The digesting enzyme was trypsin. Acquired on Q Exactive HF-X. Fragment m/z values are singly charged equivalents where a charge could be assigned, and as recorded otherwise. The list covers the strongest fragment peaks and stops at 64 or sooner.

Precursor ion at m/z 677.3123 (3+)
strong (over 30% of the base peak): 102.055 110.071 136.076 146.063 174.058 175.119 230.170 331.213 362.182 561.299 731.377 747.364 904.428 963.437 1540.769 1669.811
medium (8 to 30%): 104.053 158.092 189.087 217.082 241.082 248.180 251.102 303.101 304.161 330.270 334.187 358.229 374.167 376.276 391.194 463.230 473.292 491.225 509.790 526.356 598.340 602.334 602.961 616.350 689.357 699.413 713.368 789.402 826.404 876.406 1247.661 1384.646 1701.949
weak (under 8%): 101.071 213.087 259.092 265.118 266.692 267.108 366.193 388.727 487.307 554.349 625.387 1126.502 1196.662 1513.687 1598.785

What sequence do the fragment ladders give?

For the precursor at m/z 677.3123 in charge state 3+, the neutral mass is 2028.915 Da.

y ions: C-terminus first, starting mass water plus a proton (19.018):
y1 175.119: +156.101 = R
y2 304.161: +129.042 = E
y3 391.194: +87.033 = S
y5 561.299: +170.105 = possibly A + V, or G + L/I
y? 747.364: +186.065 = possibly W, or A + D, or E + G
y? 876.406: +129.042 = E
y? 963.437: +87.031 = S
y? 1126.502: +163.065 = Y
y? 1598.785: +472.283 = possibly D + K(+229.16)
End of the y ladder to MH+: 431.14 = an unassigned stretch

b series from the N-terminal end, starting value H+ (1.007):
b1 174.058: +173.051 = M with the terminal +42.01
b2 303.101: +129.043 = E
b4 789.402: +486.301 = possibly E + K(+229.16)
b5 904.428: +115.026 = D

Between the cleavages of b 303.101 and y 1598.785, by the precursor mass: 129.04 = E
Between the cleavages of b 789.402 and y 1598.785, by the precursor mass: 357.26 = K(+229.16)

What the steps support is [+42.0106]-MEEK[+229.1629]DYSE<gap 186.065><gap 170.105>SER; they leave the rest open.

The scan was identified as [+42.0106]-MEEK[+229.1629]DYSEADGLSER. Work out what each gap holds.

186.065 Da is AD, whose residues add up to 186.064.
170.105 Da is GL, whose residues add up to 170.106.
Peptide mass: 2028.915 Da (calculated).

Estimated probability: 99%
What each peak is:
102.055	imm. E
104.053	imm. M
136.076	imm. Y
146.063	a1+
158.092	y1-NH3+
174.058	b1+
175.119	y1+
189.087	internal SE-CO
217.082	internal SE
230.170	intact tag
241.082	internal EE-H2O
251.102	internal YS
259.092	internal EE
303.101	b2+
304.161	y2+
374.167	y3-NH3+
391.194	y3+
473.292	internal K[+229.1629]D
487.307	internal EK[+229.1629]
561.299	y5+
598.340	internal EEK[+229.1629]-H2O
602.334	internal EK[+229.1629]D
616.350	internal EEK[+229.1629]
731.377	internal EEK[+229.1629]D
747.364	y7+
789.402	b4+
876.406	y8+
904.428	b5+
963.437	y9+
1126.502	y10+
1598.785	y12+